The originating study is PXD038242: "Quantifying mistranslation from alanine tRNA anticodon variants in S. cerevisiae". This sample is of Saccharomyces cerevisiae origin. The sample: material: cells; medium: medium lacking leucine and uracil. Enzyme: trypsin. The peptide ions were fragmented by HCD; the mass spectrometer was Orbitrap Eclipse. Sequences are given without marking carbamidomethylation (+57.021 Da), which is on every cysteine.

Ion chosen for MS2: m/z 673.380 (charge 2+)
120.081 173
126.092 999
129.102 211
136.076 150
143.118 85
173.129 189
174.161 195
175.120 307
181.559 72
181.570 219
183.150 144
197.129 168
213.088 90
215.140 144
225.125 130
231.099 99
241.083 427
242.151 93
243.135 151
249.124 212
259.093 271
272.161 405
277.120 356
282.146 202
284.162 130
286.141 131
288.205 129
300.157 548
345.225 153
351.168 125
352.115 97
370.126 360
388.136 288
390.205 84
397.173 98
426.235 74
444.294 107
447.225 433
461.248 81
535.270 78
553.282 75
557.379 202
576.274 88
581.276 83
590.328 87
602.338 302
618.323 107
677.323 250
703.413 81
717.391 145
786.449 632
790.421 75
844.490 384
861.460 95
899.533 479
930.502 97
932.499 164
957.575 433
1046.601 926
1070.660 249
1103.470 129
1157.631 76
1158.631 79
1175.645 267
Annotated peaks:
175.120  y1 +R
345.225  y2 +K[Acetyl]
444.294  y3 +V
557.379  y4 +L
786.449  y6 +ND
899.533  y7 +L
1046.601  y8 +F
1175.645  y9 +E
300.157  b2 +K[Acetyl]E
447.225  b3 +F
1157.631  y9-H2O
282.146  b2-H2O
143.118  a1
272.161  a2
390.205  internal EFL
120.081  immonium F
126.092  immonium K(ac)-NH3
1158.631  y9-H2O 13C
Ranking:
* K[Acetyl]EFLNDLVK[Acetyl]R (confidence 90%)
Modifications: acetylation on K1 and acetylation on K9
Elemental formula: C61H100N16O18
Calculated mass: 1344.7402 Da
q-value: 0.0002
Protein match: ADP-ribosylation factor-binding protein GGA1 (GGA1, Q06336)
Protein positions: 101-110
Order not shown by the fragments: N5-D6